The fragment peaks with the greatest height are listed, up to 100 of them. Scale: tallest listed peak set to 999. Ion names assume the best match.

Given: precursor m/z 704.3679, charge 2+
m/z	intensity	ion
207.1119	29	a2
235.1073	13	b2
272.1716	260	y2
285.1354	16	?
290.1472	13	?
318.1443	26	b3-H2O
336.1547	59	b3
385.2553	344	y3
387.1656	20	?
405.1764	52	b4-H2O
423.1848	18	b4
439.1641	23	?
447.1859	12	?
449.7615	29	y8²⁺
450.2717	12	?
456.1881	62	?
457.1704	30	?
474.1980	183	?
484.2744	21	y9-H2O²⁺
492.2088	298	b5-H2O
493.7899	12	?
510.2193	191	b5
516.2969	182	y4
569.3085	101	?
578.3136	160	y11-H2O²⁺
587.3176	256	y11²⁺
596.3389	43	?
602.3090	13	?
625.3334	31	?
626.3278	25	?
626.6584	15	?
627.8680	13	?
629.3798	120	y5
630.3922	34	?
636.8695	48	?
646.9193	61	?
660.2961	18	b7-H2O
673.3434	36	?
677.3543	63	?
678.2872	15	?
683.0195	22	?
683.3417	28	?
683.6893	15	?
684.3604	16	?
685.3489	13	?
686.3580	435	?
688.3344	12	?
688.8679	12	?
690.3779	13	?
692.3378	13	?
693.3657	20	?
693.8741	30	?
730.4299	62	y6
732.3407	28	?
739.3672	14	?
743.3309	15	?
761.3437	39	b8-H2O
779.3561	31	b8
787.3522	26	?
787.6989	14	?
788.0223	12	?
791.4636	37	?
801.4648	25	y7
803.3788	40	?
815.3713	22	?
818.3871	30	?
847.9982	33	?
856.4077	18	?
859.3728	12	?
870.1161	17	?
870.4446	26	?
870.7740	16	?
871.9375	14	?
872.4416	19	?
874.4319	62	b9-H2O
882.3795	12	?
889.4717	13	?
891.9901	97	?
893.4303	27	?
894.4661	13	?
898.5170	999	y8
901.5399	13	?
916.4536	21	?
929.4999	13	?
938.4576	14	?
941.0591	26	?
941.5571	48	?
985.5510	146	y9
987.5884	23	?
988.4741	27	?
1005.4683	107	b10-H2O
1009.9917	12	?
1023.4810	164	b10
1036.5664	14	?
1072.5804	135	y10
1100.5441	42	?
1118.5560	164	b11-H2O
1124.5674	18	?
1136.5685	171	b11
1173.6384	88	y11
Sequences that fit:
1. SFTSSPATLMLPR: 99%
Modifications: none; Chemical formula: C62H102N16O19S; Precursor mass error: -1.1 ppm; Bond coverage: 10 of 12; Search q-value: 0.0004; Measured neutral mass: 1406.721 Da; Residues the ladder does not order: S1-F2, P12-R13

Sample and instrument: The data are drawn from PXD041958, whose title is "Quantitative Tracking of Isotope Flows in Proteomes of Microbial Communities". The proteins were cleaved with trypsin. Run on LTQ Orbitrap Velos, fragmented with CID.